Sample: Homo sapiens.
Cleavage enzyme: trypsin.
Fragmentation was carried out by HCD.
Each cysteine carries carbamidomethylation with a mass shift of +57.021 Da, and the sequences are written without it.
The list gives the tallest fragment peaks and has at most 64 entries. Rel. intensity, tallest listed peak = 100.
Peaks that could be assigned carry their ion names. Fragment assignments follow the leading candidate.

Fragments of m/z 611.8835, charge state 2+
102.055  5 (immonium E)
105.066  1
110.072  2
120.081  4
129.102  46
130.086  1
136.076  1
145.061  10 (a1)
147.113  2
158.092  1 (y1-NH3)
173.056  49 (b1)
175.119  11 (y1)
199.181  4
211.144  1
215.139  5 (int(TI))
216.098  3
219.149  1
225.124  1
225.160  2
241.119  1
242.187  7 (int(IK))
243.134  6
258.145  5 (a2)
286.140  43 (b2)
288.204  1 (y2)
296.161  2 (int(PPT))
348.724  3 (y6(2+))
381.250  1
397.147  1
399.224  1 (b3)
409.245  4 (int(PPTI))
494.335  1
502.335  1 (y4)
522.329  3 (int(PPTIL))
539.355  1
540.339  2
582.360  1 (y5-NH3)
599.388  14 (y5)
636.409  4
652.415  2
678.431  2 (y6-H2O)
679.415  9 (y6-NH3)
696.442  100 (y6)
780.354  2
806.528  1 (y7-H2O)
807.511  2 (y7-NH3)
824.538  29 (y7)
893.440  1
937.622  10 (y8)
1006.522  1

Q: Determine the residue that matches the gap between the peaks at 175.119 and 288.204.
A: The two peaks differ by 113.085; this matches leucine or isoleucine (L/I), residue mass 113.084.

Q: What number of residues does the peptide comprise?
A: 10 residues in total.

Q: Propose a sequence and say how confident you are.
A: (carb)-ELIKPPTILR - confident, 99%

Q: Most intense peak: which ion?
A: Peak at m/z 696.442, assigned y6: the last 6 residues (PPTILR), charge 1+.

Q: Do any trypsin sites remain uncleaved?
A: Missed sites: 0.

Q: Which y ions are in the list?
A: y1, y2, y4, y5, y6, y7 and y8.